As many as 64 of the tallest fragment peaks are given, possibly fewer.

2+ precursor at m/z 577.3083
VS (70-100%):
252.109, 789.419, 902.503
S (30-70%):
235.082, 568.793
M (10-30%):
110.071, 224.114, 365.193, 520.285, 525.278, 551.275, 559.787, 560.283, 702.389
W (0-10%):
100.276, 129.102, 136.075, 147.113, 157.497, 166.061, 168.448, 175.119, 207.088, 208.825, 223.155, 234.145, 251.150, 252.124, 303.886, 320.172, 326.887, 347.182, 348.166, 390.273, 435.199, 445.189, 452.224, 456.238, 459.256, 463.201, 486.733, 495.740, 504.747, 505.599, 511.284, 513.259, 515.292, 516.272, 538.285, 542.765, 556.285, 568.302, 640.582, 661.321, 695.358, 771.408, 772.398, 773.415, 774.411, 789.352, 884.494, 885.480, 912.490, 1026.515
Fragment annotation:
147.113,y1 +K
234.145,y2 +S
459.256,y5 +PGA
702.389,y7 +SR
789.419,y8 +S
902.503,y9 +L
520.285,y10^2 +H
252.109,b2 +NH
365.193,b3 +L
452.224,b4 +S
695.358,b6 +SR
129.102,y1-H2O
771.408,y8-H2O
772.398,y8-NH3
884.494,y9-H2O
885.480,y9-NH3
511.284,y10-H2O^2
235.082,b2-NH3
347.182,b3-H2O
348.166,b3-NH3
435.199,b4-NH3
495.740,b10-NH3^2
224.114,a2
568.302,p-H2O^2
568.793,p-NH3^2
223.155,int. HL-CO
251.150,int. HL
110.071,Imm-H
Matches:
1) NHLSSRPGASK 99%
PTMs: none
Chemical formula: C47H80N18O16
Monoisotopic mass: 1152.6000 Da
Mass error: +1.8 ppm
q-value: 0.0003
Measured neutral mass: 1152.602 Da

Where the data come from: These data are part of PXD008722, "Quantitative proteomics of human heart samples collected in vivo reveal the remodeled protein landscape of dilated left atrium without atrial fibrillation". Material from Homo sapiens was analysed. Sample details: material: right atrium biopsy; clinical group: mitral valve regurgitation; fraction: 5. The digest was prepared with trypsin. Tandem mass spectra were obtained on Q Exactive by means of HCD fragmentation.